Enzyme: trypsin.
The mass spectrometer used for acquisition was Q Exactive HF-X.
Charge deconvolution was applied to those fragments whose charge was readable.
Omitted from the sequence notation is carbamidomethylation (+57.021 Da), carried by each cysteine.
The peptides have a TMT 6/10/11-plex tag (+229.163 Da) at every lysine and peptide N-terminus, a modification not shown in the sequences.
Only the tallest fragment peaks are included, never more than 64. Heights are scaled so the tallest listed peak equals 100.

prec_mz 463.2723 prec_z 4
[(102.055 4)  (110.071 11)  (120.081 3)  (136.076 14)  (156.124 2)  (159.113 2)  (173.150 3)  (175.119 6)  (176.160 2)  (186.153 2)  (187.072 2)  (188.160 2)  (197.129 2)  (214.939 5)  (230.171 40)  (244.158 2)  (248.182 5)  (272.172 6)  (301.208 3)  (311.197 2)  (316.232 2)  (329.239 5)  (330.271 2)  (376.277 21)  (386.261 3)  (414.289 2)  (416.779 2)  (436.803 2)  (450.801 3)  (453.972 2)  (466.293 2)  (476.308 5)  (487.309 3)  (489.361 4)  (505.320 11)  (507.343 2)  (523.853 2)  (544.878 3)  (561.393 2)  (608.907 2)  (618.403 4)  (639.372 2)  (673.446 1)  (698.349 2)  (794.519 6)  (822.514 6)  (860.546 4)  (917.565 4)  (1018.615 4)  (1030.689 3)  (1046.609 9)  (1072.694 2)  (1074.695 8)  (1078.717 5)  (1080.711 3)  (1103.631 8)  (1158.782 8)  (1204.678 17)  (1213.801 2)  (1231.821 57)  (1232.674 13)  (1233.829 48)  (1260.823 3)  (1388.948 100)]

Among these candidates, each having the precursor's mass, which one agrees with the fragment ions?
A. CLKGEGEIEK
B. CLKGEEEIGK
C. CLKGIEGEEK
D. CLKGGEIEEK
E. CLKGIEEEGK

CLKGEGEIEK (A). Matched b and y ions stand at 8 for A, 4 for B, 4 for C, 5 for D and 3 for E.

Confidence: firm, 99%
Matched peaks: intact tag at 230.17, y1 at 376.28, a7 at 1204.68, b7 at 1232.67, y2 at 505.32, b5 at 1046.61, b6 at 1103.63, imm(E) at 102.06, a5 at 1018.62, b3 at 860.55, b4 at 917.57, y3 at 618.40, y2-H2O at 487.31, y2-H2O^2 at 244.16